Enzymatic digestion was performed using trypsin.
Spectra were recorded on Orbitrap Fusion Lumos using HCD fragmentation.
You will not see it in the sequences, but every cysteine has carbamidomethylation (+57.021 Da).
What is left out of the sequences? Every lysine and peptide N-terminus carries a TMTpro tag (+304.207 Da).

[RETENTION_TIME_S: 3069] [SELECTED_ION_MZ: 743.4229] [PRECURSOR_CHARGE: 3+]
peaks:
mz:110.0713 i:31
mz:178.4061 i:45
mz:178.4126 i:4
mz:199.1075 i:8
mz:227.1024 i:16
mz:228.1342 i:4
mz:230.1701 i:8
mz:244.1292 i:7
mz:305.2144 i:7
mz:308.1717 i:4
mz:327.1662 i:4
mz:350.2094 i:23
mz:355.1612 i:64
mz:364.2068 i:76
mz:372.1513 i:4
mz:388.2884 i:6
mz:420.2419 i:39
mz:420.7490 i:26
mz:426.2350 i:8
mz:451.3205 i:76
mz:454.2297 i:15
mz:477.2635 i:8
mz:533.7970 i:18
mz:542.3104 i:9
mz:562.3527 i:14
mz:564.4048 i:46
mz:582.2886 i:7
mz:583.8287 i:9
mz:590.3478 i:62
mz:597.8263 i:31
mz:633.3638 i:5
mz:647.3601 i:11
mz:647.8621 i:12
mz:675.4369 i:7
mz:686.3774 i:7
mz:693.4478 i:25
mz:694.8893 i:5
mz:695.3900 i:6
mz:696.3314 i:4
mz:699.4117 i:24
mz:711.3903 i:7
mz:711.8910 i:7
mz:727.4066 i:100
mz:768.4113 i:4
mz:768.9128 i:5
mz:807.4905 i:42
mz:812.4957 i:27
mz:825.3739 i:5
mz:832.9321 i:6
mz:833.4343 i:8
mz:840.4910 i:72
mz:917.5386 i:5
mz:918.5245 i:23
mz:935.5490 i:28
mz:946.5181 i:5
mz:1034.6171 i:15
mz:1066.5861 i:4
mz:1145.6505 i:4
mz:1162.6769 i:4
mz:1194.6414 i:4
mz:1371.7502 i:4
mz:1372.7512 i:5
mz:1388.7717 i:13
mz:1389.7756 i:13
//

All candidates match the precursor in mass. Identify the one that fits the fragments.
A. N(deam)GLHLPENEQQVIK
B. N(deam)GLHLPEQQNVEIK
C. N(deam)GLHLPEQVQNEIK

Best fit: C
b and y ions with a match: 15 for A, 20 for B and 24 for C.

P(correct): 99%
Explained peaks:
727.4066 → b4
451.3205 → y1
364.2068 → b4^2
840.4910 → b5
355.1612 → PEQ internal
590.3478 → b3
564.4048 → y2
807.4905 → y4
420.2419 → b1
110.0713 → H immonium
597.8263 → b8^2
935.5490 → y5
812.4957 → a5
420.7490 → b5^2
693.4478 → y3
699.4117 → a4
918.5245 → y5-17
533.7970 → b7^2
227.1024 → PE internal
1034.6171 → y6
454.2297 → PEQV internal
562.3527 → a3
1389.7756 → y9 isotope
1388.7717 → y9
647.8621 → b9^2 isotope
647.3601 → b9^2
199.1075 → PE-28 internal
477.2635 → b2
833.4343 → b12^2 isotope
711.8910 → b10^2 isotope
675.4369 → y3-18
711.3903 → b10^2
582.2886 → PEQVQ internal
305.2144 → intact tag
686.3774 → y9-17^2
695.3900 → y9^2 isotope
832.9321 → b12^2
917.5386 → y5-18
768.9128 → b11^2 isotope
1372.7512 → y9-17 isotope
694.8893 → y9^2
372.1513 → QNE internal
1194.6414 → b8
1162.6769 → y7
308.1717 → GLH internal
1371.7502 → y9-17
696.3314 → PEQVQN internal
228.1342 → QV internal
768.4113 → b11^2
1145.6505 → y7-17
1066.5861 → b7